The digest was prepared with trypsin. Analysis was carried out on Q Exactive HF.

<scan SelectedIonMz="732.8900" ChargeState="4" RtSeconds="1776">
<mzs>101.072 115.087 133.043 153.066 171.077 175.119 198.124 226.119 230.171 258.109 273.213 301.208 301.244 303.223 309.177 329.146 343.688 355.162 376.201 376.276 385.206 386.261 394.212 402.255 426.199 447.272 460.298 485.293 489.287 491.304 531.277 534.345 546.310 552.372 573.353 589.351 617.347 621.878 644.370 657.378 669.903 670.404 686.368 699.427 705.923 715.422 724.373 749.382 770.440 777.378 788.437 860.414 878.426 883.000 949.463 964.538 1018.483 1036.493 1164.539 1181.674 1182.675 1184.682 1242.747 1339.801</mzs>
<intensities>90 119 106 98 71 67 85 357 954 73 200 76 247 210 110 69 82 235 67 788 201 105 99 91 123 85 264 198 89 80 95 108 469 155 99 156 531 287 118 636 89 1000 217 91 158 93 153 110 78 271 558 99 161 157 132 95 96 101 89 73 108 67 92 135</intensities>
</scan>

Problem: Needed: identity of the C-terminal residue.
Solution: Lysine, written K.

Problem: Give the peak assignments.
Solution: 376.276 y1 +K(+229.16) | 491.304 y2 +D | 788.437 y5 +PAE | 573.353 y6++ +K(+229.16) | 1242.747 y7 +P | 621.878 y7++ | 1339.801 y8 +P | 670.404 y8++ | 447.272 y8+++ | 705.923 y9++ +A | 770.440 y10++ +E | 883.000 y12++ +PQ | 301.208 b1 +(+229.16)-A | 402.255 b2 +T | 489.287 b3 +S | 546.310 b4 +G | 617.347 b5 +A | 777.378 b6 +C(+57.02) | 878.426 b7 +T | 949.463 b8 +A | 1036.493 b9 +S | 860.414 b7-H2O | 1018.483 b9-H2O | 273.213 a1 | 589.351 a5 | 749.382 a6 | 198.124 internal QP-CO | 226.119 internal QP | 258.109 internal QE | 329.146 internal QEA | 355.162 internal PQE | 426.199 internal PQEA | 552.372 internal PPK(+229.16) | 101.072 immonium Q | 133.043 immonium C(cam) | 230.171 tag ion

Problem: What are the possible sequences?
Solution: (+229.16)-ATSGAC(+57.02)TASQPQEAPPK(+229.16)PAEDK(+229.16)
Confidence: 0.99
Runners-up: nothing close

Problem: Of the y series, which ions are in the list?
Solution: y1, y2, y5, y6, y7, y8, y9, y10 and y12.

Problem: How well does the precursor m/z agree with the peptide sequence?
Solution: Theoretical m/z = 732.8890, thus error = +1.4 ppm.

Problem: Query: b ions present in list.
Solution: b1, b2, b3, b4, b5, b6, b7, b8 and b9.

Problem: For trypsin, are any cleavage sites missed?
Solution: No site was missed.